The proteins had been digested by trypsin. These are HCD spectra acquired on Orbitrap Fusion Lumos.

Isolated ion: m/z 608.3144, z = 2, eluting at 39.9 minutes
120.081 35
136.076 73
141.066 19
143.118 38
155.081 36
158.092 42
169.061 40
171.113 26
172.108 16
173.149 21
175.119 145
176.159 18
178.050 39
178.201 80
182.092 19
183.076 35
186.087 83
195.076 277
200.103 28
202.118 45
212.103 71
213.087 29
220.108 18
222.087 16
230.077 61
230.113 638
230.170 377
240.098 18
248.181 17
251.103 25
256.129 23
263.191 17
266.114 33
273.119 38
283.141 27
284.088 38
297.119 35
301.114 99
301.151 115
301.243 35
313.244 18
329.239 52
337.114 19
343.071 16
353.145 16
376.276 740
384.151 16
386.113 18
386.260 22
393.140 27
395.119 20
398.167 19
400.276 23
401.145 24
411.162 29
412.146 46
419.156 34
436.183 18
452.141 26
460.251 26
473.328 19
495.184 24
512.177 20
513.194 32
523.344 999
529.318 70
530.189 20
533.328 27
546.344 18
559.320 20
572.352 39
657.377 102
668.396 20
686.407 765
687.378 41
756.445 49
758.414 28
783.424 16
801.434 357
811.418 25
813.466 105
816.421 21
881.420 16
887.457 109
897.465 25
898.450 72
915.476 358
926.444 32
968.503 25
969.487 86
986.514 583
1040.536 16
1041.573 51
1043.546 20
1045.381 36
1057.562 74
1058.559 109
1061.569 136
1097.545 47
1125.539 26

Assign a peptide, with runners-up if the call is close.
TQANDYFK(tmt) [0.99]

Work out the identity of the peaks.
376.276: y1, 523.344: y2, 686.407: y3, 801.434: y4, 915.476: y5, 986.514: y6, 230.113: b2, 301.151: b3, 668.396: y3-18, 783.424: y4-18, 897.465: y5-18, 898.450: y5-17, 968.503: y6-18, 969.487: y6-17, 1097.545: y7-17, 212.103: b2-18, 213.087: b2-17, 283.141: b3-18, 398.167: b4-17, 513.194: b5-17, 202.118: a2, 158.092: internal-AN-28, 172.108: internal-QA-28, 186.087: internal-AN, 200.103: internal-QA, 230.077: internal-ND, 301.114: internal-AND, 393.140: internal-NDY, 120.081: immonium F, 136.076: immonium Y, 230.170: cleaved tag

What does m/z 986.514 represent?
What appears at m/z 986.514 is y6, namely the last 6 residues (ANDYFK), charge 1+.

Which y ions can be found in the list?
y1, y2, y3, y4, y5 and y6.

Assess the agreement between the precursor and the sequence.
The theoretical m/z is 608.3140, which gives an error of +0.7 ppm.